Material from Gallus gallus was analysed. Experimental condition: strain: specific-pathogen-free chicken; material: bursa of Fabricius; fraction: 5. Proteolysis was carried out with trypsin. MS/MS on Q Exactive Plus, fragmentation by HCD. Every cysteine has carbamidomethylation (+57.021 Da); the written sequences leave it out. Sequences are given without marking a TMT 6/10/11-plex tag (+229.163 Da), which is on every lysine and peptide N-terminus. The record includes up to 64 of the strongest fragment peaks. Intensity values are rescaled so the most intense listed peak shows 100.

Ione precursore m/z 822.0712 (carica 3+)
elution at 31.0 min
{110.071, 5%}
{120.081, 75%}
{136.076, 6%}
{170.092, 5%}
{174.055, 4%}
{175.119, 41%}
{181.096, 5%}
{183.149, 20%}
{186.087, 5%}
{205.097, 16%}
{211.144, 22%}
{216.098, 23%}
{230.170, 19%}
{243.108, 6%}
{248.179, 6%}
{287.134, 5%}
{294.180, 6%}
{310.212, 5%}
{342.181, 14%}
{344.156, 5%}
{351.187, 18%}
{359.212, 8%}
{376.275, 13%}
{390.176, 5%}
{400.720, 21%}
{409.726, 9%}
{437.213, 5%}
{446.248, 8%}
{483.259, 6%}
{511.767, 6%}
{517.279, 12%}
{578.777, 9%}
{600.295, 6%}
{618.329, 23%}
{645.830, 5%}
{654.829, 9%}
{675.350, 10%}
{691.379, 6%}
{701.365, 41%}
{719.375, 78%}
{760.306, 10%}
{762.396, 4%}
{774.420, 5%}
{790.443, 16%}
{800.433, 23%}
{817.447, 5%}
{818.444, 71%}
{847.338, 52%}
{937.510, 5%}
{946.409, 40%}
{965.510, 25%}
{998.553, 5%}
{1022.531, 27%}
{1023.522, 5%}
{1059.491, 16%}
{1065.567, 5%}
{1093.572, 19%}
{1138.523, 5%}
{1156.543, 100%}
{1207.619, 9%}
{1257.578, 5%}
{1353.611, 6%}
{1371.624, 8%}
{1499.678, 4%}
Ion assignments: 175.119: y1, 437.213: y3, 760.306: y5, 847.338: y6, 946.409: y7, 1059.491: y8, 1156.543: y9, 578.777: y9(2+), 1257.578: y10, 1371.624: y11, 1499.678: y13, 359.212: b1, 446.248: b2, 517.279: b3, 618.329: b4, 719.375: b5, 818.444: b6, 965.510: b7, 1022.531: b8, 1093.572: b9, 1207.619: b10, 1138.523: y9-H2O, 1353.611: y11-H2O, 701.365: b5-H2O, 800.433: b6-H2O, 691.379: a5, 183.149: internal PL-CO, 186.087: internal AN, 205.097: internal FG, 211.144: internal PL, 216.098: internal NT, 243.108: internal GAN, 287.134: internal ANT, 310.212: internal PLV, 344.156: internal GANT, 390.176: internal FGAN, 120.081: imm. F, 136.076: imm. Y, 230.170: intact tag
Proposed peptide: ESATTVFGANTPLVSCYFDR - 99%
Mods: only the fixed ones
Chemical formula: C106[13C]4H167N26[15N]O35S
Precursor mass error: -1.0 ppm
Explained intensity: 81%
Backbone bonds with an ion: 17 of 19
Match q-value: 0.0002
Neutral mass: 2463.192 Da